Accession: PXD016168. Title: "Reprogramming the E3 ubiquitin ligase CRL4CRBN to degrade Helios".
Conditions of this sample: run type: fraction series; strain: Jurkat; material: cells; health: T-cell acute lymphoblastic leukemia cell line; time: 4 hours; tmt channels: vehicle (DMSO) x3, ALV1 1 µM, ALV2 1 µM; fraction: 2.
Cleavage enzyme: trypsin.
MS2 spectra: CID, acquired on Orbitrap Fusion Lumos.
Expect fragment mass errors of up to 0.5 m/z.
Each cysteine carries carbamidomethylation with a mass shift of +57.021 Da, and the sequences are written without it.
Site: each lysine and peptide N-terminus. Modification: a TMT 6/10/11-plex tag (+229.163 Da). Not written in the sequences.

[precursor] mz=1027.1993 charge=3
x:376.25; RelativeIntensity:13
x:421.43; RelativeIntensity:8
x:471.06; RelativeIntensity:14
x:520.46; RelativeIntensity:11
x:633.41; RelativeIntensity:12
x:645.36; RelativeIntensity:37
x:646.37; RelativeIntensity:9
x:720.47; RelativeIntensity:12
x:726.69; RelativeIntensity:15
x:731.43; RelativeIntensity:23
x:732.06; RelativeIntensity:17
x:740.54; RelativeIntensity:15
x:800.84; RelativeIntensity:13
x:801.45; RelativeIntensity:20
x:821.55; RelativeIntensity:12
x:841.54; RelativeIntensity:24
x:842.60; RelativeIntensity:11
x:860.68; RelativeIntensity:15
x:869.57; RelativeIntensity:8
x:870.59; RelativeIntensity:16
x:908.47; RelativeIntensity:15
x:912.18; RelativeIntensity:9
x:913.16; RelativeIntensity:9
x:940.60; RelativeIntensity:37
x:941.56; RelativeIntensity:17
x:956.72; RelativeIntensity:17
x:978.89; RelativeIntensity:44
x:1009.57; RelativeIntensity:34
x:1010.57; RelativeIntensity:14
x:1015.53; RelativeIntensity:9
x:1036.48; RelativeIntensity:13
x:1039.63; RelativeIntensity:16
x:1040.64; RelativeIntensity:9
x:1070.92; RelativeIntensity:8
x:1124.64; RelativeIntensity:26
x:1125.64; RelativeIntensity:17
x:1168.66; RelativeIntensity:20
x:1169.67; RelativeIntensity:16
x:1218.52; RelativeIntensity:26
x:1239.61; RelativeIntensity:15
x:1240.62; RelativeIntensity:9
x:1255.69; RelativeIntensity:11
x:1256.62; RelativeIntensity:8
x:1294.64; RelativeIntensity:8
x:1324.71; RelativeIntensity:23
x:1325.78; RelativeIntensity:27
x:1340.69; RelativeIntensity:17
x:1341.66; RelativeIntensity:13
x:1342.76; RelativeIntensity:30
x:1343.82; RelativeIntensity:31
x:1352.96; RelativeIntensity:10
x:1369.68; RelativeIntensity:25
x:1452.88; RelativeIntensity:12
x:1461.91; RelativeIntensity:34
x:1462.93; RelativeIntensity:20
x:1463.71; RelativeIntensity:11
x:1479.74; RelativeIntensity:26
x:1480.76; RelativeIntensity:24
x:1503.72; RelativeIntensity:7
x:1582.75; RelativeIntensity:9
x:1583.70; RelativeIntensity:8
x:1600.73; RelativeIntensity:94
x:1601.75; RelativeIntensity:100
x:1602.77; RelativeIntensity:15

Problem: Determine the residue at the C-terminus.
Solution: That is lysine (K).

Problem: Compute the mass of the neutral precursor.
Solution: It is 3078.576 Da, since (m/z − 1.00728) × 3 gives that value.

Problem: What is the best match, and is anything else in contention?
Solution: LSSQPVVVESSHPYTDDTSTSGTVK
Match probability: 99%

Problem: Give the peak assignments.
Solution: y1 376.25; b6^2 421.43; y4 633.41; b4 645.36; b4 iso1 646.37; y5 720.47; b12-H2O^2 731.43; b12^2 740.54; y13^2 800.84; y6 821.55; b6 841.54; b6 iso1 842.60; y14^2 869.57; b14^2 870.59; y7 908.47; b15-H2O^2 912.18; y15^2 or y24^3 913.16; b7 940.60; b7 iso1 941.56; y16^2 956.72; b16^2 978.89; y8 1009.57; y8 iso1 1010.57; b17^2 1036.48; b8 1039.63; b8 iso1 1040.64; y18^2 1070.92; y9 1124.64; y9 iso1 1125.64; b9 1168.66; y21^2 1218.52; y10 1239.61; y10 iso1 1240.62; b10 1255.69; b10 iso1 1256.62; b11-H2O 1324.71; y23^2 or b11-NH3 1325.78; y11 1340.69; y11 iso1 1341.66; b11 1342.76; b24-H2O^2 1343.82; b24^2 1352.96; b12 1479.74; b12 iso1 1480.76; y12 1503.72; y13-H2O 1582.75; y13-H2O iso1 1583.70; y13 1600.73; y13 iso1 1601.75

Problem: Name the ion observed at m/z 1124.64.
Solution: The ion at m/z 1124.64 is y9, corresponding to the last 9 residues (DTSTSGTVK), charge 1+.

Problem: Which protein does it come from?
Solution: E3 ubiquitin-protein ligase HERC2 (HERC2, O95714), residues 3607 to 3631.

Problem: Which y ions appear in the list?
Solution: y1, y4, y5, y6, y7, y8, y9, y10, y11, y12, y13, y14, y16, y18 and y21.

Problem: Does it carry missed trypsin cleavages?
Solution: None were missed.